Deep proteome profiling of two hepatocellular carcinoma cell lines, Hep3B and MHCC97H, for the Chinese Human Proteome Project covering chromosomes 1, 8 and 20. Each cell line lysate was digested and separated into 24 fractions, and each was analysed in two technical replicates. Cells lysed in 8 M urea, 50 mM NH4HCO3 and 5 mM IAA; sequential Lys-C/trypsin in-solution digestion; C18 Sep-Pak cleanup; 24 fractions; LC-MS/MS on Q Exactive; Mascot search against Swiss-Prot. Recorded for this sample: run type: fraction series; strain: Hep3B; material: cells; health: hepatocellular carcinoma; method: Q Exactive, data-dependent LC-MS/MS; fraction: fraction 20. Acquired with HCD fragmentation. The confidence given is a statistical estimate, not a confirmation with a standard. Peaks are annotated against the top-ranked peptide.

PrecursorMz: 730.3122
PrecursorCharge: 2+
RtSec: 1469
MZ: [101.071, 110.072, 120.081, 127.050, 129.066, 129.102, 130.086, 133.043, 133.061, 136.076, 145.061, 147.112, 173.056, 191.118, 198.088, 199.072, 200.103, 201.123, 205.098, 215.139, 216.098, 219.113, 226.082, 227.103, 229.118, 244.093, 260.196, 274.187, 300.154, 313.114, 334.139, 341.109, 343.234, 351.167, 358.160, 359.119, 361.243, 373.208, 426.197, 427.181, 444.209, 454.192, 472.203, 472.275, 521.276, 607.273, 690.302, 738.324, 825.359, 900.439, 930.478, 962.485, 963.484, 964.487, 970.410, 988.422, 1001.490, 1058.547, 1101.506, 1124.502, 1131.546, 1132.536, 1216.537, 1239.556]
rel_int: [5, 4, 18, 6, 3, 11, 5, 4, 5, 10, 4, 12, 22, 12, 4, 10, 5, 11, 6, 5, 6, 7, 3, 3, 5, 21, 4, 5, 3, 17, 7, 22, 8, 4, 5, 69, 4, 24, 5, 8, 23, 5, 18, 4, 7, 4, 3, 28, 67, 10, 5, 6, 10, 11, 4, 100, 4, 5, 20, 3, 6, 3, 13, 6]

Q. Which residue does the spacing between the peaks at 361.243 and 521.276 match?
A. The separation is 160.033, consistent with cysteine (C) with carbamidomethylation at residue mass 160.031.

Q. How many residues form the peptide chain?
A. 13 amino acid residues.

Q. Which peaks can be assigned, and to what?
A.
147.112 → y1 +K
260.196 → y2 +L
361.243 → y3 +T
521.276 → y4 +C[+57.0215]
738.324 → y6 +GC[+57.0215]
825.359 → y7 +S
988.422 → y8 +Y
1101.506 → y9 +I
1216.537 → y10 +D
173.056 → b2 +N[+0.9840]G
244.093 → b3 +A
359.119 → b4 +D
472.203 → b5 +I
129.102 → y1-18
130.086 → y1-17
343.234 → y3-18
970.410 → y8-18
226.082 → b3-18
341.109 → b4-18
454.192 → b5-18
145.061 → a2
216.098 → a3
444.209 → a5
101.071 → int GA-28
129.066 → int GA
201.123 → int DI-28
215.139 → int TL
229.118 → int DI
300.154 → int ADI
133.043 → immonium C(cam)
136.076 → immonium Y

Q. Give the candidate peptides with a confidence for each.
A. N[+0.9840]GADIYSGC[+57.0215]C[+57.0215]TLK, secure, 99%